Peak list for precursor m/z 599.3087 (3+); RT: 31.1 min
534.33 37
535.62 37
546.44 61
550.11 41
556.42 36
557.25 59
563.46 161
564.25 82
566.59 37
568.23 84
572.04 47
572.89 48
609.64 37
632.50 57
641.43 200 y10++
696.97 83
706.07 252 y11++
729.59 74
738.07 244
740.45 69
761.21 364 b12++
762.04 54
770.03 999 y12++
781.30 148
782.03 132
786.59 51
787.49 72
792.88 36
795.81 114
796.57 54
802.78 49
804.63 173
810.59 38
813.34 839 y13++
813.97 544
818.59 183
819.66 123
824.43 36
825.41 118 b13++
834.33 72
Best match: (+57.02)-ISQEGQRM(+15.99)FEKLEK (85%)
PTMs: carbamidomethylation on the N-terminus and oxidation on M8; Bond coverage: 6 of 13; Protein match: Trifunctional enzyme subunit alpha, mitochondrial (Hadha, Q8BMS1); Observed mass: 1794.904 Da; Stretches of unproven order: G5-L12

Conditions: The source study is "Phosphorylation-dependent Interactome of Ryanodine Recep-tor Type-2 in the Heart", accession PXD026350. Derived from Mus musculus. Sample conditions: material: heart ventricle lysate. Proteins were cut into peptides with trypsin. Fragment spectra were generated by CID and measured on LTQ Orbitrap Discovery. MS2 resolution: low (0.5 m/z tolerance).